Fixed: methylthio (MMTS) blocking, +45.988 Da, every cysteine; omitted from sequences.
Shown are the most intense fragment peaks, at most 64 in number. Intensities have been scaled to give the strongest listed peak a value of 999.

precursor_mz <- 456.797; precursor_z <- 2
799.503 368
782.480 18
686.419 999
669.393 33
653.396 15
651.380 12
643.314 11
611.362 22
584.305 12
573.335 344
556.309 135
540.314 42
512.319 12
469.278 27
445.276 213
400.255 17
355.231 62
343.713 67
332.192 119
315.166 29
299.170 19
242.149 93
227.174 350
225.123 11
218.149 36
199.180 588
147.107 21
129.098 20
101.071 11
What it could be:
  ILIQLNAK: 0.99
Calculated mass: 911.5804 Da | Intensity explained: 95% | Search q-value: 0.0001 | Neutral mass: 911.579 Da | Order not shown by the fragments: A7-K8
Ions assigned: 218.149 is y2, 332.192 is y3, 445.276 is y4, 573.335 is y5, 686.419 is y6, 343.713 is y6²⁺, 799.503 is y7, 400.255 is y7²⁺, 227.174 is b2, 315.166 is y3-NH3, 556.309 is y5-NH3, 669.393 is y6-NH3, 782.480 is y7-NH3, 199.180 is a2, 242.149 is IQ internal, 299.170 is LNA internal, 355.231 is LIQ internal, 469.278 is IQLN internal, 101.071 is imm. Q

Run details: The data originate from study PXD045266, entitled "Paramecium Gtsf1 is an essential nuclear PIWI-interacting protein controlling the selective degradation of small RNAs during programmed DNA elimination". The sample was sourced from Paramecium triaurelia. Sample details: strain: 51; material: whole cells; time: about 1.5 h before onset of autogamy; extract: anti-FLAG immunoprecipitation. Enzyme: trypsin. The instrument used was LTQ Orbitrap Elite.